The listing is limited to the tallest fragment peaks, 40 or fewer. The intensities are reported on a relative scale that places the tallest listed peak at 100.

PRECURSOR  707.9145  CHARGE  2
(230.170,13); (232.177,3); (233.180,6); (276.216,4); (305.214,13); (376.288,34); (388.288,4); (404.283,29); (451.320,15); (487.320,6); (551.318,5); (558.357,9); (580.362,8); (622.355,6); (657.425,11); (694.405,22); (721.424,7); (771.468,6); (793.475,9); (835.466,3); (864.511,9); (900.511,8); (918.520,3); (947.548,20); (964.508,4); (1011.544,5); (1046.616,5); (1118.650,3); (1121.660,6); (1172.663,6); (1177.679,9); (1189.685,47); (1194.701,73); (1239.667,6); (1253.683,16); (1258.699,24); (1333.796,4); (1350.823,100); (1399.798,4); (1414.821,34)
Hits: {"(+304.21)-VM(+15.99)AVNEK(+304.21)": "99%"}
Modified residues: a TMTpro tag on the N-terminus, oxidation on M2 and a TMTpro tag on K7
Chemical formula: C49[13C]14H109N11[15N]4O18S
Monoisotopic mass: 1413.8147 Da
Precursor mass error: -0.2 ppm
Explained intensity: 44%
Bond coverage: 6 of 6
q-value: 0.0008
From protein: Titin (TTN, A0A9F5I8Y1)
Location: 22497-22503
Order taken from the database: none
Annotation:
p: 1414.82
a1: 376.29
b1: 404.28
y3: 694.41
y6-64: 947.55
y1: 451.32
tag ion: 305.21
b4-64: 657.43
b3-64: 558.36
y5: 864.51
y4: 793.48
y2: 580.36
b6-64: 900.51
b4: 721.42
b3: 622.36
b2-64: 487.32
b5-64: 771.47
b2: 551.32
y6: 1011.54
b6: 964.51
b5: 835.47

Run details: Source organism: Python bivittatus. Conditions of this sample: material: heart ventricle tissue; mixed: pooled feeding timepoints (TMT multiplex). Protein digestion was performed with trypsin. Data were collected on Q Exactive HF-X. Note that fragments of known charge are reported as if singly charged.